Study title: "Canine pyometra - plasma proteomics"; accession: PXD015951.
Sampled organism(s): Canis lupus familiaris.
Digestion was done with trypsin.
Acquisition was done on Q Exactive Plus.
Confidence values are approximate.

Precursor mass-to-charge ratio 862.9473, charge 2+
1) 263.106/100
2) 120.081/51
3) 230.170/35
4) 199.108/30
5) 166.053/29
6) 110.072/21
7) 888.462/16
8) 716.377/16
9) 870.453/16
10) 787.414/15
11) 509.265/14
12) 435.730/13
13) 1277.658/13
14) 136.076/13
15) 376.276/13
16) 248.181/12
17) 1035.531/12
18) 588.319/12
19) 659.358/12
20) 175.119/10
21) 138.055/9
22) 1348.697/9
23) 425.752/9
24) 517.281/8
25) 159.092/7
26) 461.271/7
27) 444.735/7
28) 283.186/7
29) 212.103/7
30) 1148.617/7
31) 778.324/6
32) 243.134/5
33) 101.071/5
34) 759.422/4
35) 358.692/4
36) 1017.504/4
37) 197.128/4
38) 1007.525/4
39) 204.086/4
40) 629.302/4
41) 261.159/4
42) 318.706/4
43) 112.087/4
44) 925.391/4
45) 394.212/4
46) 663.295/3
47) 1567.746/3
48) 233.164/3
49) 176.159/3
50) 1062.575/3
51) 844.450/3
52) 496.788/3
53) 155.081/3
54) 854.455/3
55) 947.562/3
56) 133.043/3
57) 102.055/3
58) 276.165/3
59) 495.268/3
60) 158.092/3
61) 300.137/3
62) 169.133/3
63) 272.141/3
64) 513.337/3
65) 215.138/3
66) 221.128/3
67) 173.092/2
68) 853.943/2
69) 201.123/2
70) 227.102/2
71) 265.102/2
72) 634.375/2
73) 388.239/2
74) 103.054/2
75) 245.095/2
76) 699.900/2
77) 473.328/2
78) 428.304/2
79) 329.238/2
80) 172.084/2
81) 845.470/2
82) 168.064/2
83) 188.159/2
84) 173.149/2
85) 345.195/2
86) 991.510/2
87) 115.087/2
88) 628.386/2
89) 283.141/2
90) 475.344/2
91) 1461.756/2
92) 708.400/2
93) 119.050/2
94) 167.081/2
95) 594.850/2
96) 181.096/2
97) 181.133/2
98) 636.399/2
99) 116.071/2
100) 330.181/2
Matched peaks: 120.081 is imm F; 230.170 is cleaved tag; 175.119 is y1; 778.324 is b5; 112.087 is imm R-NH3; 925.391 is b6; 663.295 is b4; 947.562 is y8; 133.043 is imm C(cam); 158.092 is y1-NH3; 853.943 is precursor-H2O^2
Potential peptides:
1. [TMT6plex]-SC[Carbamidomethyl]ADDFLSVVLNR, long shot, 30%